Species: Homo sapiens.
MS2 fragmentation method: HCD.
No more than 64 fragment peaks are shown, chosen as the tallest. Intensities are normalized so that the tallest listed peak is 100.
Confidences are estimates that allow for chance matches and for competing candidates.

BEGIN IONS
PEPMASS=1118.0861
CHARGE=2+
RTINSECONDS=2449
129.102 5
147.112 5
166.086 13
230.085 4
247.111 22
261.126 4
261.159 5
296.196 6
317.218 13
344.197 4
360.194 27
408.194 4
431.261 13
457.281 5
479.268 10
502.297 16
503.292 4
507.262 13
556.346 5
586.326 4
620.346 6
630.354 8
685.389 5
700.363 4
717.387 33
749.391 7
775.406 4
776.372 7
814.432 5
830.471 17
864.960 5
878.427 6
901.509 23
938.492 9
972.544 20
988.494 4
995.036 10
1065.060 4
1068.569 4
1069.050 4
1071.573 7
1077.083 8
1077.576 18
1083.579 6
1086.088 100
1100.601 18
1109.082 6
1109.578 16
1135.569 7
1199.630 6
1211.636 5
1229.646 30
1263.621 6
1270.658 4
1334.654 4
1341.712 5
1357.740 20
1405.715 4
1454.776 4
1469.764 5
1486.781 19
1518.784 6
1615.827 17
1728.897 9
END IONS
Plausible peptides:
1) VM[Oxidation]LFLEEKEQAALSQANGIK, 99%
Precursor mass error: -1.8 ppm; Matched intensity: 86%; Measured neutral mass: 2234.158 Da
Ion assignments: y1-18 (129.102); y1 (147.112); b2 (247.111); internal-M[Oxidation]L (261.126); internal-LF (261.159); b3-64 (296.196); y3 (317.218); b3 (360.194); internal-M[Oxidation]LF (408.194); y4 (431.261); a4 (479.268); y5 (502.297); b4 (507.262); b5-64 (556.346); b5 (620.346); y6 (630.354); b6-64 (685.389); y7-17 (700.363); y7 (717.387); b6 (749.391); b7-64 (814.432); y8 (830.471); y16^2+ (864.960); b7 (878.427); y9 (901.509); y17^2+ (938.492); y10 (972.544); b18^2+ (988.494); y18^2+ (995.036); b9-64 (1071.573); y11-17 (1083.579); precursor-64^2+ (1086.088); y11 (1100.601); precursor-18^2+ (1109.082); precursor-17^2+ (1109.578); b9 (1135.569); b10-64 (1199.630); y12-18 (1211.636); y12 (1229.646); b10 (1263.621); b11-64 (1270.658); b11 (1334.654); y13 (1357.740); y14-17 (1469.764); y14 (1486.781); b13 (1518.784); y15 (1615.827); y16 (1728.897)